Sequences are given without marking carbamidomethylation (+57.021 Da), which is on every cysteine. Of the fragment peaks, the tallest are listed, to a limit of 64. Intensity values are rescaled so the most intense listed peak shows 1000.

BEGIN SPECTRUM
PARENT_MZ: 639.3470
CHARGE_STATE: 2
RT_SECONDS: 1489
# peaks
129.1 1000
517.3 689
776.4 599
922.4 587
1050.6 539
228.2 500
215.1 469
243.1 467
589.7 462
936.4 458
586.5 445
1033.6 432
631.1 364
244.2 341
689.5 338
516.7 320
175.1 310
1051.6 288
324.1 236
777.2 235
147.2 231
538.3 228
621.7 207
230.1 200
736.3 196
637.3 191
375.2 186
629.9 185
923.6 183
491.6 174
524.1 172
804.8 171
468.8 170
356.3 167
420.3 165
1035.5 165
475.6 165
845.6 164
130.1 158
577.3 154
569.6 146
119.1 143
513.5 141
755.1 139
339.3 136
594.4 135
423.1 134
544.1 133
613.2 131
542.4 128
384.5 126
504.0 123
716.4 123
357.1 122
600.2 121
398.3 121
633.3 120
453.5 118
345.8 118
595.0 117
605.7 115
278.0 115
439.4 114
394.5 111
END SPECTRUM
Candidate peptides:
#1 VKQGEVVFSER 99%
Modified residues: none
Chemical formula: C56H92N16O18
Monoisotopic mass: 1276.6776 Da
Mass error: +1.5 ppm
Matched intensity: 23%
Cleavages seen: 7 of 10
Observed mass: 1276.679 Da
Residues whose order the peaks leave open: G4-E5, F8-E10
Peaks accounted for: y1 175.1 | y4 538.3 | y5 637.3 | y6 736.3 | y8 922.4 | y9 1050.6 | y10^2+ 589.7 | b2 228.2 | b3 356.3 | b5 542.4 | y9 iso1 1051.6

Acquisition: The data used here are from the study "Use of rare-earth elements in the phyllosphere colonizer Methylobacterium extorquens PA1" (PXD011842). Sample organism: Methylorubrum extorquens PA1. Experimental condition: strain: PA1; material: bacterial cells. The peptides come from proteins digested with trypsin. Peptides were fragmented with HCD and the spectra were recorded on Orbitrap Fusion. Fragment m/z values are accurate only to about 0.5.